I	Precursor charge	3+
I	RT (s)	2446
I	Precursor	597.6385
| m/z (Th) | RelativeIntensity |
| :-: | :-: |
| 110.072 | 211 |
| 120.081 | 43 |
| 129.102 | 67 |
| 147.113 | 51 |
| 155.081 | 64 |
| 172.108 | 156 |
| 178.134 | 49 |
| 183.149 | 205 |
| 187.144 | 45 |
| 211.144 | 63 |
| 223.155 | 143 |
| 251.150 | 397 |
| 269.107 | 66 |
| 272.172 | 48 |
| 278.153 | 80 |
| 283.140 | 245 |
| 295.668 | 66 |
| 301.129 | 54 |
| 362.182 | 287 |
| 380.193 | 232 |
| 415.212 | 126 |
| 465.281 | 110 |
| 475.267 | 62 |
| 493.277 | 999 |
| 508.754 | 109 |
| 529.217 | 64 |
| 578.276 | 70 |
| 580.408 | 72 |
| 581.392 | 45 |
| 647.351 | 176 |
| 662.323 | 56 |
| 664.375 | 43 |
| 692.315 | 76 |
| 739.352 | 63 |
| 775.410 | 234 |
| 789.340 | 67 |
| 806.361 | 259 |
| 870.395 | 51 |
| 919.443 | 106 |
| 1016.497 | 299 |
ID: HLELPGQPLNNYHMK - high, 99%
Molecular formula: C80H123N23O22S
Calculated monoisotopic mass: 1789.8934 Da
Cleavages seen: 13 of 14
Peak labels:
m/z 110.072: H immonium
m/z 129.102: y(1)-H2O
m/z 147.113: y(1)
m/z 155.081: int(PG)
m/z 183.149: int(LP-CO)
m/z 211.144: int(LP)
m/z 223.155: a(2)
m/z 251.150: b(2)
m/z 269.107: int(HM)
m/z 278.153: y(2)
m/z 283.140: int(PGQ)
m/z 295.668: b(5)²⁺
m/z 301.129: int(YH)
m/z 362.182: b(3)-H2O
m/z 380.193: b(3)
m/z 415.212: y(3)
m/z 465.281: a(4)
m/z 475.267: b(4)-H2O
m/z 493.277: b(4)
m/z 508.754: y(8)²⁺
m/z 529.217: int(NNYH)
m/z 578.276: y(4)
m/z 647.351: b(6)
m/z 692.315: y(5)
m/z 739.352: int(PLNNYH)
m/z 775.410: b(7)
m/z 789.340: y(6)-NH3
m/z 806.361: y(6)
m/z 919.443: y(7)
m/z 1016.497: y(8)

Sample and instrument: The analysed material came from Homo sapiens. Proteins were subjected to digestion with trypsin. Peptides were fragmented with HCD.